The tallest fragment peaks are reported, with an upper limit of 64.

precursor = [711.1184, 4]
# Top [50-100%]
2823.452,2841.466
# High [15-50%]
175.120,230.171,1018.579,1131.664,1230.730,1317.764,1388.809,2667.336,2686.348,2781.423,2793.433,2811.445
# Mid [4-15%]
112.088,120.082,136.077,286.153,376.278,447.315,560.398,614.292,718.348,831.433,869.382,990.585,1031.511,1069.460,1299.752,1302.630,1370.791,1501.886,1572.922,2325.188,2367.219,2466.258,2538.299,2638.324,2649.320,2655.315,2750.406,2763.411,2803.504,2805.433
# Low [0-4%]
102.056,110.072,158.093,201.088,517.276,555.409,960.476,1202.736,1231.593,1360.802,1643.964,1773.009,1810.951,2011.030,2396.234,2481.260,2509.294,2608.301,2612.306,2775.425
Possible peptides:
* [TMT6plex]-MNK[TMT6plex]GELVSAIAAEAELSNAAAER, carrying a calcium ion in place of two protons (+37.947 Da) at an undetermined site - 0.90
Protein: DNA-binding protein HU family (hupB3, Q0K1U9); Taxon: Cupriavidus necator
Fragment annotation: 102.056 (E immonium), 112.088 (R-NH3 immonium), 158.093 (y1-NH3), 175.120 (y1), 230.171 (intact tag), 286.153 (y2-H2O), 517.276 (y5), 614.292 (y6-NH3), 718.348 (y7), 831.433 (y8), 960.476 (y9), 990.585 (a5), 1018.579 (b5), 1031.511 (y10), 1131.664 (b6), 1202.736 (a7), 1230.730 (b7), 1299.752 (b8-H2O), 1317.764 (b8), 1360.802 (a9), 1370.791 (b9-H2O), 1388.809 (b9), 1501.886 (b10), 1572.922 (b11), 1643.964 (b12), 1810.951 (b13), 2011.030 (b15), 2325.188 (b18), 2367.219 (y21), 2396.234 (b19), 2481.260 (y22), 2538.299 (b21), 2649.320 (b22-H2O), 2667.336 (b22), 2841.466 (p)

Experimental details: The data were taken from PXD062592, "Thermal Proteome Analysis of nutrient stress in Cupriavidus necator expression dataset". Biological source: Cupriavidus necator H16. The sample: strain: H16; material: cells. Cleaved with trypsin. The data come from Q Exactive. Fragment peaks have been charge-reduced to 1+ wherever their charge could be determined.